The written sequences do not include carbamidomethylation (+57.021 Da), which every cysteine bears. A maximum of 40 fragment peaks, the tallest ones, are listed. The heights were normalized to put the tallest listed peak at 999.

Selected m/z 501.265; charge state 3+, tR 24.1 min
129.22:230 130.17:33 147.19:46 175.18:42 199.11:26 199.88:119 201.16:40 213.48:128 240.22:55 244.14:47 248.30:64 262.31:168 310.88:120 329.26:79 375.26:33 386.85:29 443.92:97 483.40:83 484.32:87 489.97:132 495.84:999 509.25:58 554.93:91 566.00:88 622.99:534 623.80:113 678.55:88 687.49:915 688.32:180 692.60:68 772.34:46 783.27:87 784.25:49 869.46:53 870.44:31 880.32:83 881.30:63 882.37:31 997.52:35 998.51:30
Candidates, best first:
#1 KENLMPREELSR (prob. 99%)
Formula: C62H108N20O21S
Intensity explained: 43%
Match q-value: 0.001
Protein: Rho guanine nucleotide exchange factor 11 (Arhgef11, Q68FM7)
Location: 796-807
Residues the ladder does not order: P6-R7
Interpreted peaks:
* 175.18 = y1
* 240.22 = b2-18
* 244.14 = y2-18
* 262.31 = y2
* 375.26 = y3
* 443.92 = y7(2+)
* 509.25 = y8(2+)
* 566.00 = y9(2+)
* 622.99 = y10(2+)
* 678.55 = y11-18(2+)
* 687.49 = y11(2+)
* 772.34 = y6-17
* 869.46 = b7
* 870.44 = b7 iso1

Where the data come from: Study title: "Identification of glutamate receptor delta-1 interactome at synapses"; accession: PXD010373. Source organism: Mus musculus. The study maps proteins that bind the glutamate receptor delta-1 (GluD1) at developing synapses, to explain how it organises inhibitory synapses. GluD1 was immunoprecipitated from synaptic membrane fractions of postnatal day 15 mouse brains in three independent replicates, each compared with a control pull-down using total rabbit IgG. Recorded for this sample: strain: Swiss; material: brain synaptic membrane fraction; time: postnatal day 15; extract: immunoprecipitation, on-bead tryptic digest. The peptides come from proteins digested with trypsin. The instrument was Orbitrap Fusion Lumos, and the fragmentation method was HCD. Fragments were measured at unit resolution, so match them within 0.5 m/z.